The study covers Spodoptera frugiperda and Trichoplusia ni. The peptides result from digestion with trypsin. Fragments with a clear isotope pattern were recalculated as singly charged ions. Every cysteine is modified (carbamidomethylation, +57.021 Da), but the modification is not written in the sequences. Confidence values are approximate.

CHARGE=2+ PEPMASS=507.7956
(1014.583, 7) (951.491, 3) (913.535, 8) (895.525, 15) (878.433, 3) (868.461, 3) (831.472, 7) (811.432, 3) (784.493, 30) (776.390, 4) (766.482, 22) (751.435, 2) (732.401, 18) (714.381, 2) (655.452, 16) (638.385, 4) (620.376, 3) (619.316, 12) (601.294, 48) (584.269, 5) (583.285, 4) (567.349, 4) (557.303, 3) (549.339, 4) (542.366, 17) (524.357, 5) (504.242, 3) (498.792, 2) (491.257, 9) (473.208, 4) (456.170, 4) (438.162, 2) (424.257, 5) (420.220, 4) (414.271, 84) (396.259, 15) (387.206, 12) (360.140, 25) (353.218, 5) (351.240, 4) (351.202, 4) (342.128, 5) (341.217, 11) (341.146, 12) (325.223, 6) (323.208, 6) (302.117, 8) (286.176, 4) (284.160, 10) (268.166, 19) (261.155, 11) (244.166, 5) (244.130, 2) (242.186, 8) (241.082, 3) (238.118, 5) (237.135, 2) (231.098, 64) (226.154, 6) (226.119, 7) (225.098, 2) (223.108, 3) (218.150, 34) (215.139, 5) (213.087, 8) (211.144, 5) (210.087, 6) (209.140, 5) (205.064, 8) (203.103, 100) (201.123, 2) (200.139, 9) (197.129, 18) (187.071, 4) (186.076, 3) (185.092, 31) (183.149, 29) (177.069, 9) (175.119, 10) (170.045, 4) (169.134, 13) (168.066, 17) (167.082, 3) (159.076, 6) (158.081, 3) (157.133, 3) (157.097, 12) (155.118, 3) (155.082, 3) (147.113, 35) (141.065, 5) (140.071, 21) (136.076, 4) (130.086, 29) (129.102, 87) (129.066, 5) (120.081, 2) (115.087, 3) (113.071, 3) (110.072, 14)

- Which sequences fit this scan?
  TEELKPVAK [99%]

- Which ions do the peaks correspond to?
  a2+ = 203.103, y1-H2O+ = 129.102, y4+ = 414.271, b2+ = 231.098, y1+ = 147.113, y2+ = 218.150, y7+ = 784.493, y1-NH3+ = 130.086, b3+ = 360.140, y7-H2O+ = 766.482, PVA internal = 268.166, PV internal = 197.129, y5+ = 542.366, y6+ = 655.452, y4-H2O+ = 396.259, y8-H2O+ = 895.525, PV-CO internal = 169.134, y2-H2O+ = 200.139, y8+ = 913.535, LK internal = 242.186, b2-H2O+ = 213.087, parent+ = 1014.583, KP internal = 226.154, KPV internal = 325.223, b3-H2O+ = 342.128, y2-NH3+ = 201.123, parent-H2O++ = 498.792

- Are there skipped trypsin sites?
  Zero.

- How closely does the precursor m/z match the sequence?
  The deviation from the calculated m/z of 507.7951 is +0.9 ppm.

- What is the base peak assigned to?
  mz=203.103; ion=a2+; description=the first 2 residues (TE), charge 1+, minus CO